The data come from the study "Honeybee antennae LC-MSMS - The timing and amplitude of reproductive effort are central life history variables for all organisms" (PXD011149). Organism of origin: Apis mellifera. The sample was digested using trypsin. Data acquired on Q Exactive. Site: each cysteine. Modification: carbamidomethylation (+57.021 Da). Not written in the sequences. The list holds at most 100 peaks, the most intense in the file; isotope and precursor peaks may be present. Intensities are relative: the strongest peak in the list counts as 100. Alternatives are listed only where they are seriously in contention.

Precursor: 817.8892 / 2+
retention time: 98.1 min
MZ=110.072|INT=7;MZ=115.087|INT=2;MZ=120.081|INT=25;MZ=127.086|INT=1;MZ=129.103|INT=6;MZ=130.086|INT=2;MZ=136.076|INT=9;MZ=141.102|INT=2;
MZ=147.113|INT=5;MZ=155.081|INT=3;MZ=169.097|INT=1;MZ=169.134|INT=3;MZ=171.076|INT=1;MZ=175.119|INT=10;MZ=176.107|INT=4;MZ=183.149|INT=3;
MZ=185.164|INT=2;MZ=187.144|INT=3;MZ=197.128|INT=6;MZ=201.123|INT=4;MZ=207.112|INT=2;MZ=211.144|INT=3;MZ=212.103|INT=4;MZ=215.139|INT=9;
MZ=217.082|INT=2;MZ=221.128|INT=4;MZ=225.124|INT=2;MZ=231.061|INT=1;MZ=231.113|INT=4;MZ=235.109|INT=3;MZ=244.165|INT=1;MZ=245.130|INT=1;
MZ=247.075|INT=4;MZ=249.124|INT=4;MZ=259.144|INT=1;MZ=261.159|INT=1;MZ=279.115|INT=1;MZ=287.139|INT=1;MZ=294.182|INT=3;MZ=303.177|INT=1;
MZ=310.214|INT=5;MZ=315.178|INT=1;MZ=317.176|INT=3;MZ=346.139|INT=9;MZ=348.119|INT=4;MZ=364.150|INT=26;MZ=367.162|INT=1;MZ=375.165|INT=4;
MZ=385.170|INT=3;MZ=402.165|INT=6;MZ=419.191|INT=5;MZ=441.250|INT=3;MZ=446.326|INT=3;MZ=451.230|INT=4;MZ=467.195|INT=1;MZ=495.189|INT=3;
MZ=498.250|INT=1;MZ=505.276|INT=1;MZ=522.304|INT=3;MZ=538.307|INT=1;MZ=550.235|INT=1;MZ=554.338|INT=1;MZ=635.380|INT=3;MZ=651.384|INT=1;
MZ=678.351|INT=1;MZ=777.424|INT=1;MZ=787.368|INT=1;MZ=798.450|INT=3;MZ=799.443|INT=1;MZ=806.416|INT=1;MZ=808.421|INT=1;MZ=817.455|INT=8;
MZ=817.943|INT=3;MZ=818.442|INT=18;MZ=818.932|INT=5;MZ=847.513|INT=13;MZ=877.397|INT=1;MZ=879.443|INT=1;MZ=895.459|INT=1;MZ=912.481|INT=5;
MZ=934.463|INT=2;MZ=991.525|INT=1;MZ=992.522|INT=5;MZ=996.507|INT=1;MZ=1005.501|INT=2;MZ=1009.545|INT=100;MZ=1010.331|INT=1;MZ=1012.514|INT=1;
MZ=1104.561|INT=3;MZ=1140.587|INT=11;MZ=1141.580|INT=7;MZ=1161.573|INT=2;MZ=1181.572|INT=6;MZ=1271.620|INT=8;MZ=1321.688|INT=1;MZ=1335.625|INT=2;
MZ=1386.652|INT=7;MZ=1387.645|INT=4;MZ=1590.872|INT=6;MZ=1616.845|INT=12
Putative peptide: FTDMMPNYLSFIR (very strong)
Modified residues: none
Calculated mass: 1633.7633 Da
Error: +0.4 ppm
Explained intensity: 53%
Organism: Apis mellifera
Order taken from the database: F1-T2, P6-N7, Y8-L9, S10-I12
Fragment ions:
120.081 → Imm-F
136.076 → Imm-Y
175.119 → y1+
201.123 → internal-LS
207.112 → internal-SF-CO
212.103 → internal-PN
217.082 → internal-TD
221.128 → a2+
231.113 → b2-H2O+
235.109 → internal-SF
247.075 → internal-DM
249.124 → b2+
261.159 → internal-FI
346.139 → b3-H2O+
348.119 → internal-TDM
364.150 → b3+
375.165 → internal-PNY
467.195 → a4+
495.189 → b4+
505.276 → y8++
522.304 → y4+
798.450 → y6+
895.459 → y7-NH3+
992.522 → y8-NH3+
1009.545 → y8+
1140.587 → y9+
1271.620 → y10+
1386.652 → y11+
1387.645 → y11+ iso1